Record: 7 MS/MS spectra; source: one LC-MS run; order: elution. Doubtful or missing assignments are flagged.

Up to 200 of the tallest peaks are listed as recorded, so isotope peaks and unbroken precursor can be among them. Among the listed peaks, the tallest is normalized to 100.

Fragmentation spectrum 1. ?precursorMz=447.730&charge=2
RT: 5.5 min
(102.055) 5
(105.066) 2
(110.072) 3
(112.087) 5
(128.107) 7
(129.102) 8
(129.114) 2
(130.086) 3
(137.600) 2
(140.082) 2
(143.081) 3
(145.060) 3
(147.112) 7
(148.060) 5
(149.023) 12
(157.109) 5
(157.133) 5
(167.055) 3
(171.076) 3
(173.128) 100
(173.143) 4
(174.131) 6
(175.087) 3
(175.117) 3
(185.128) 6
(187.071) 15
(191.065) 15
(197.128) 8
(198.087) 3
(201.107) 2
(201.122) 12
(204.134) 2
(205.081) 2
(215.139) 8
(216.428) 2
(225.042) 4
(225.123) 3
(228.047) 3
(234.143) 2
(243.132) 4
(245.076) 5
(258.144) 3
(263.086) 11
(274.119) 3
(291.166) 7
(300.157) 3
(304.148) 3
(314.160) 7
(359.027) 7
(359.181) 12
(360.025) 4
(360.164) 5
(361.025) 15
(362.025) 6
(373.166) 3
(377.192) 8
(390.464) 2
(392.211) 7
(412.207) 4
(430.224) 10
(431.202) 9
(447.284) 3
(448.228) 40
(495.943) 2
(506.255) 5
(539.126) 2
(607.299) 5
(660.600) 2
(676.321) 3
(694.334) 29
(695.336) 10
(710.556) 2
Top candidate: SISTNTGSK
Probability correct: 98%
Modified residues: none | Chemical formula: C35H63N11O16
Interpreted peaks: 173.128 a2, 694.334 y7, 201.122 b2, 695.336 y7 isotope, 129.102 y1-H2O, 392.211 y4, 291.166 y3, 147.112 y1, 174.131 a2 isotope, 506.255 y5, 607.299 y6, 676.321 y7-H2O, 130.086 y1-NH3, 234.143 y2

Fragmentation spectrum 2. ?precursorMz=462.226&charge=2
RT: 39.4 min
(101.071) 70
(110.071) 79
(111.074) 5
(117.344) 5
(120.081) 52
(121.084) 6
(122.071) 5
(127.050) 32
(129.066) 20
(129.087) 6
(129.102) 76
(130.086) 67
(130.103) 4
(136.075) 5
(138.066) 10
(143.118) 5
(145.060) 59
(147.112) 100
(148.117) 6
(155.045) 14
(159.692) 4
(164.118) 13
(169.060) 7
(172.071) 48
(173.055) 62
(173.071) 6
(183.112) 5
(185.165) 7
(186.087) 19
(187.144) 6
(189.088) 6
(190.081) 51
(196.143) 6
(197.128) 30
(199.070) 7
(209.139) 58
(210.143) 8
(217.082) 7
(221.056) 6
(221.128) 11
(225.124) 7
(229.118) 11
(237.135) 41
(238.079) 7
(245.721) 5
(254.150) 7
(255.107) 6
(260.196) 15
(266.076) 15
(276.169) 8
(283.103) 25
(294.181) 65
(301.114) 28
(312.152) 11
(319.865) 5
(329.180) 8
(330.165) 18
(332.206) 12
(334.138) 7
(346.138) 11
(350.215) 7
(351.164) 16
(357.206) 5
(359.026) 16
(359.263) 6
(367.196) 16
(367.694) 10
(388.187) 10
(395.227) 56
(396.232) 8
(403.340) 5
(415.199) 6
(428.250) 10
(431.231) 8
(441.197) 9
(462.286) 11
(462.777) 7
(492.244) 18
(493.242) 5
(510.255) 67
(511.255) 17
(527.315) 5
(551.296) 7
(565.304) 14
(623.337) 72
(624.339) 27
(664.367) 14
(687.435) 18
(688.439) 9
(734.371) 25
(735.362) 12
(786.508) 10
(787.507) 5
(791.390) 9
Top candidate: not identified

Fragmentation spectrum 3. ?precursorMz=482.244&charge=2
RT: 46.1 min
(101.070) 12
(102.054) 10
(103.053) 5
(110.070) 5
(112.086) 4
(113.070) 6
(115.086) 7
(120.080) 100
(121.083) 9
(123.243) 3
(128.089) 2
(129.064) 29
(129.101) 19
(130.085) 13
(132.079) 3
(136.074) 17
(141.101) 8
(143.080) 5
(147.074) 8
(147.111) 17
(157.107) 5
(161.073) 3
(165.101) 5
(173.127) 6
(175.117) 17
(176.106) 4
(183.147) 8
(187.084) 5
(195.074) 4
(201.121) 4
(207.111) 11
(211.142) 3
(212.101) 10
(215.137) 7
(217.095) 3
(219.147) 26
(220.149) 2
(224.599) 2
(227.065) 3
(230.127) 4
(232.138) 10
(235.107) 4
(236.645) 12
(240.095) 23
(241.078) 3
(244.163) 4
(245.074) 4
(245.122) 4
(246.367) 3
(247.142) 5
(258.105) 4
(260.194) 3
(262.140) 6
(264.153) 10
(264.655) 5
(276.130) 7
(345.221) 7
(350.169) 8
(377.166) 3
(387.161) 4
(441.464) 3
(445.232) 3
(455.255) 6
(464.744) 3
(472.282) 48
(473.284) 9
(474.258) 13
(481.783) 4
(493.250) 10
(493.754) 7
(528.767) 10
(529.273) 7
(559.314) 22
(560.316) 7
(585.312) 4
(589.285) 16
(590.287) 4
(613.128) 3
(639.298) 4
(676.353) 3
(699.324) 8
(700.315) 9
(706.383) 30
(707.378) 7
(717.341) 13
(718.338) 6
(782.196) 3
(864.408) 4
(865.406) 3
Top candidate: VFQDEIGR
Probability correct: 90%
Modified residues: none | Chemical formula: C42H66N12O14
Interpreted peaks: 120.080 imm. F, 219.147 a2, 175.117 y1, 589.285 y5, 717.341 y6, 474.258 y4, 101.070 imm. Q, 102.054 imm. E, 232.138 y2, 700.315 y6-NH3, 121.083 imm. F isotope, 699.324 y6-H2O, 350.169 y6-H2O++, 345.221 y3, 718.338 y6 isotope, 157.107 y1-H2O, 247.142 b2, 864.408 y7, 590.287 y5 isotope, 112.086 imm. R-NH3, 865.406 y7 isotope, 220.149 a2 isotope

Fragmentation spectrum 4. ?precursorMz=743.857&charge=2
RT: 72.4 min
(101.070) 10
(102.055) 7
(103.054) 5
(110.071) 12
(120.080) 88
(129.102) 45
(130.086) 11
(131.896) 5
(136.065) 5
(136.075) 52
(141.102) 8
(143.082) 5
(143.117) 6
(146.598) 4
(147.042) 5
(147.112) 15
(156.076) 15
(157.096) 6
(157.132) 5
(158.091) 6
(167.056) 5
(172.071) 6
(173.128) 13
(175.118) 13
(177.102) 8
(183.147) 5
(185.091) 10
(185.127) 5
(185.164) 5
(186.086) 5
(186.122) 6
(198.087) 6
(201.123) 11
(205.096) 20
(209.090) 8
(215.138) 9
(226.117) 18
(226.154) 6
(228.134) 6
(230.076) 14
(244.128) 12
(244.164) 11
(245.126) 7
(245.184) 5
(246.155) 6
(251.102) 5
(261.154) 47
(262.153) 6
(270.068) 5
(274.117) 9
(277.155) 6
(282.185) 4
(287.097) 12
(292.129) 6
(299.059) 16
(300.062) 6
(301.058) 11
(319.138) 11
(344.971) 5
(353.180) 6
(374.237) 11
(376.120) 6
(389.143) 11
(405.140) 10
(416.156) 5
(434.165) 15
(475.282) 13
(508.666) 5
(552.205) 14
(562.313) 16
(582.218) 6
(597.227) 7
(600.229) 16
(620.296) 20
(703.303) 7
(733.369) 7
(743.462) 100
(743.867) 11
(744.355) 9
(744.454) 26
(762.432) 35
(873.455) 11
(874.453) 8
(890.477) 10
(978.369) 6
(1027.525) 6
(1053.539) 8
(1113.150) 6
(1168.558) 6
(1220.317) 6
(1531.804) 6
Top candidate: FGNDYQVMSAINK
Probability correct: 95%
Modified residues: none | Chemical formula: C65H99N17O21S
Interpreted peaks: 120.080 imm. F, 136.075 imm. Y, 261.154 y2, 129.102 y1-H2O, 205.096 b2, 434.165 b4, 147.112 y1, 287.097 internal GND, 244.128 y2-NH3, 319.138 b3, 130.086 y1-NH3, 374.237 y3, 890.477 y8, 101.070 imm. Q, 177.102 a2, 1053.539 y9, 597.227 b5, 1168.558 y10, 416.156 b4-H2O

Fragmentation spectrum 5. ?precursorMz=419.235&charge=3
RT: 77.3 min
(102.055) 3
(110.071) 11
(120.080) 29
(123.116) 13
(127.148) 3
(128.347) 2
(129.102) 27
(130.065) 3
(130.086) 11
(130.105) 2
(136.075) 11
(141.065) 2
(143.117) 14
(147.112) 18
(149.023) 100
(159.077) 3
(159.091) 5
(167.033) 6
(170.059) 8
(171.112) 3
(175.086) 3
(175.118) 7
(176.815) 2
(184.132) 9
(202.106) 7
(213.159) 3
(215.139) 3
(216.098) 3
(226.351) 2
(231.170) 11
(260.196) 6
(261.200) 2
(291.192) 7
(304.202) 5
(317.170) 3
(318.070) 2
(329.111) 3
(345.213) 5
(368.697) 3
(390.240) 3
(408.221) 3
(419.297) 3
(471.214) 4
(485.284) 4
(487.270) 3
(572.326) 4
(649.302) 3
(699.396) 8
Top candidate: unidentified

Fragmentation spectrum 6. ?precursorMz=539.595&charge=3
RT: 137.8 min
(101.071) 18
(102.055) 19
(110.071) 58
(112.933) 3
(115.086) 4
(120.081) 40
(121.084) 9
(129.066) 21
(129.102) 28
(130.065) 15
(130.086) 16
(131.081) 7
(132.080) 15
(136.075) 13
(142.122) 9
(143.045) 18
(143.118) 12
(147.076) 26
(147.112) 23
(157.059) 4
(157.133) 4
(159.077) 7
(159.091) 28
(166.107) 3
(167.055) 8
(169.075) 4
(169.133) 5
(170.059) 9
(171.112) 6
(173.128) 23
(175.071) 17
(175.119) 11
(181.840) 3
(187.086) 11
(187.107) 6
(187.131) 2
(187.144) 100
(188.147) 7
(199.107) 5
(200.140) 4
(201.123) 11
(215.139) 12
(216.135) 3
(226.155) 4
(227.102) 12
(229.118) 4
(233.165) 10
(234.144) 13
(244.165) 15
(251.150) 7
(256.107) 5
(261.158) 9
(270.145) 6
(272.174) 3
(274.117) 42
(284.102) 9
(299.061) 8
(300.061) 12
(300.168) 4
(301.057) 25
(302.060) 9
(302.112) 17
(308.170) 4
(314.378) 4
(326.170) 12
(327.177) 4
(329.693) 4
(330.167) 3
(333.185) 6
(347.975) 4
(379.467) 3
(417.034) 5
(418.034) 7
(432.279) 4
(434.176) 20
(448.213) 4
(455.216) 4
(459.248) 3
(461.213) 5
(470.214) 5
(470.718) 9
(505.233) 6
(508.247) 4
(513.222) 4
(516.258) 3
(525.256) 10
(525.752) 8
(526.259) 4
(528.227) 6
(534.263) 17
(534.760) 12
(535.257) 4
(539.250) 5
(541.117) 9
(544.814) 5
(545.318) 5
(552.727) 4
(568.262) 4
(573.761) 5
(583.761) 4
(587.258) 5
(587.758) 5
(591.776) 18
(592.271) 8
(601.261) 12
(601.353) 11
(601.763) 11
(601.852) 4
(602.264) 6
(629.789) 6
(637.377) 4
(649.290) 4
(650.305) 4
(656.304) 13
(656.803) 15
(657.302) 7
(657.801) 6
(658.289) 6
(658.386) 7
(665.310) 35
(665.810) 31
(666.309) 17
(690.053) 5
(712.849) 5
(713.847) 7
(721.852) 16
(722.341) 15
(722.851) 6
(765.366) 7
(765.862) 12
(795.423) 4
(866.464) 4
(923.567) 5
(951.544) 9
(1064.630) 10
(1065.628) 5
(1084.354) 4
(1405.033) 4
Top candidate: no peptide assigned

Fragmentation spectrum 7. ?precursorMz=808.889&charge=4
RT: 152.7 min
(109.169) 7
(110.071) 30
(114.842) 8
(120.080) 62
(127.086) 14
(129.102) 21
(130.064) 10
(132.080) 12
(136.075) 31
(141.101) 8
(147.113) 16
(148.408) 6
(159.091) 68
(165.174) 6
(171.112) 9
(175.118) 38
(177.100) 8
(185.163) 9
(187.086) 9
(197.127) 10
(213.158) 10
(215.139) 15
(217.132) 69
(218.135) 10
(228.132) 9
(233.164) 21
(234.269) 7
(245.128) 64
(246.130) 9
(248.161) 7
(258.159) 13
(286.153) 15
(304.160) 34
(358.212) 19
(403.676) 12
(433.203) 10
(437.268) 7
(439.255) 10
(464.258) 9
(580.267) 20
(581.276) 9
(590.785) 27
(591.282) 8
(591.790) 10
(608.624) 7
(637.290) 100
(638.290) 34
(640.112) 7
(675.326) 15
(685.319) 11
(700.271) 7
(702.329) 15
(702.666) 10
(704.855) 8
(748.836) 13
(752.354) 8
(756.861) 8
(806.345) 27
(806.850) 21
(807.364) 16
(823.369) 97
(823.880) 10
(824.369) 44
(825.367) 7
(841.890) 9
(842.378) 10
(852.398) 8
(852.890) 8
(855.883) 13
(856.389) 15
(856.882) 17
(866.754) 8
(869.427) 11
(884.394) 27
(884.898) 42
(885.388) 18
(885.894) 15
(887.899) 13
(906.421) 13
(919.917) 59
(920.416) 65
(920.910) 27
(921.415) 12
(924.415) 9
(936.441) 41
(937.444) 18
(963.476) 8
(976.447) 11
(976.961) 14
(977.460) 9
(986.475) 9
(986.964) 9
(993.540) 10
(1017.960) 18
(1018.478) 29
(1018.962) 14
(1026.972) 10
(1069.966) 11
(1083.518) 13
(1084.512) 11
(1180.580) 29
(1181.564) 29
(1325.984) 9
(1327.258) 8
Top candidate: no peptide assigned

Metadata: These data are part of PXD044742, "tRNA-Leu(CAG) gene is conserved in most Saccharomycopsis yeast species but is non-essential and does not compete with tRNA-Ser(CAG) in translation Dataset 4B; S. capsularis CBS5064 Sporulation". Origin (species): Saccharomycopsis capsularis. The sample: strain: CBS 5064; material: cells; treatment: sporulation conditions; medium: YM agar; time: 24 days at 25 °C. Digestion: trypsin. Instrument and fragmentation method: Q Exactive, HCD.